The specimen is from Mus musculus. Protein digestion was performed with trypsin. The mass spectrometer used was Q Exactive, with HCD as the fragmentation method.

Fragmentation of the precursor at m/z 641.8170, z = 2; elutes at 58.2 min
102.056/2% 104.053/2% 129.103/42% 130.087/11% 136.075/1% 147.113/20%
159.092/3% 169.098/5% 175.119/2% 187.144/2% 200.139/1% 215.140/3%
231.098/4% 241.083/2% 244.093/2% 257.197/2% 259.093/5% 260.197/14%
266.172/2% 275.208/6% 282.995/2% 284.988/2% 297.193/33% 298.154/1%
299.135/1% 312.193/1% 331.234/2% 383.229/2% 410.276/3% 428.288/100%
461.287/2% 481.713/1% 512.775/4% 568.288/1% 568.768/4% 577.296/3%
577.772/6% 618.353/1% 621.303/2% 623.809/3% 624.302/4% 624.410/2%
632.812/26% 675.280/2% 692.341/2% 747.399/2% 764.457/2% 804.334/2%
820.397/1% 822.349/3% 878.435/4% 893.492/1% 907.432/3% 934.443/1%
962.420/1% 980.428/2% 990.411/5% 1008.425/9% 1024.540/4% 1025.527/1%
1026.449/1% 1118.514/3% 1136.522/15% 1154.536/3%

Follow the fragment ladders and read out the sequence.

The neutral mass is 1281.619 Da for the 2+ precursor at m/z 641.8170.

In the y series, reading runs from the C-terminus and begins at water plus a proton (19.018):
y1 147.113: +128.095 = K
y2 275.208: +128.095 = K
y3 461.287: +186.079 = W
y5 764.457: +303.170 = a gap that could be F + R
y7 1024.540: +260.083 = a gap that could be E + M
Subtract the last y ion from the whole peptide (MH+): 258.09 = a mass that would fit E + E

b series from the N-terminal end, starting value H+ (1.007):
b2 259.093: +258.086 = a mass that would fit E + E
b ion 675.280: +416.187 = an open gap
b ion 822.349: +147.069 = F
b ion 1008.425: +186.076 = W
b ion 1136.522: +128.097 = K
Interval from the last b ion to the full peptide (MH+ less H2O): 128.09 = K

The complement of y 764.457 lies 156.10 from b 675.280: R

Combined: [258.086][260.083]RFWKK. These steps give only the mass of each gap.

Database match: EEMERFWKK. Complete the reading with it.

258.086 Da is EE, whose residues add up to 258.085.
260.083 Da is ME, whose residues add up to 260.083.
The whole peptide comes to 1281.618 Da, against 1281.619 measured.

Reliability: high, 99%
Peak labels: 147.113: y1, 275.208: y2, 461.287: y3, 764.457: y5, 1024.540: y7, 512.775: y7 2+, 577.296: y8 2+, 259.093: b2, 675.280: b5, 822.349: b6, 1008.425: b7, 1136.522: b8, 568.768: b8 2+, 129.103: y1-H2O, 130.087: y1-NH3, 257.197: y2-H2O, 568.288: y8-H2O 2+, 241.083: b2-H2O, 804.334: b6-H2O, 990.411: b7-H2O, 1118.514: b8-H2O, 102.056: a1, 231.098: a2, 980.428: a7, 632.812: precursor-H2O 2+, 618.353: internal-RFWK, 104.053: M immonium, 159.092: W immonium